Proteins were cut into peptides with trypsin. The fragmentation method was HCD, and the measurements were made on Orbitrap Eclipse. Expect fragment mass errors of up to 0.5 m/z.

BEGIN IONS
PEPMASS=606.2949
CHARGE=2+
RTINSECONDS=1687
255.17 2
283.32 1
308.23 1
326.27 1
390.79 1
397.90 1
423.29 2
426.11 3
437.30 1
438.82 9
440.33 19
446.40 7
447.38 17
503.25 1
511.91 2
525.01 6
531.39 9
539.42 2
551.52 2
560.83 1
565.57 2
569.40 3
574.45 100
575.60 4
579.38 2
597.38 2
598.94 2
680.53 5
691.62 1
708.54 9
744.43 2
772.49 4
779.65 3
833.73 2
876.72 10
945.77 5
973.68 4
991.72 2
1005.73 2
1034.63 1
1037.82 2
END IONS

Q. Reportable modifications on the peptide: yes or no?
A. Yes. Reportable: acetylation on the N-terminus and oxidation on M1.

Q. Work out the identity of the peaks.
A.
mz,ion
440.33,y4
569.40,y5
447.38,y8(2+)
511.91,y9(2+)
772.49,b6
423.29,y4-NH3
708.54,y6-NH3
779.65,y7-NH3
876.72,y8-NH3

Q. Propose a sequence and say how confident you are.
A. [Acetyl]-M[Oxidation]EPAREPPAR
Confidence: confident

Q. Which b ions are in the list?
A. b6.

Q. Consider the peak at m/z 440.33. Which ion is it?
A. You are looking at y4 at m/z 440.33, which corresponds to the last 4 residues (PPAR), charge 1+.

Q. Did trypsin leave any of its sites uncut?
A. The count is 1, after R5.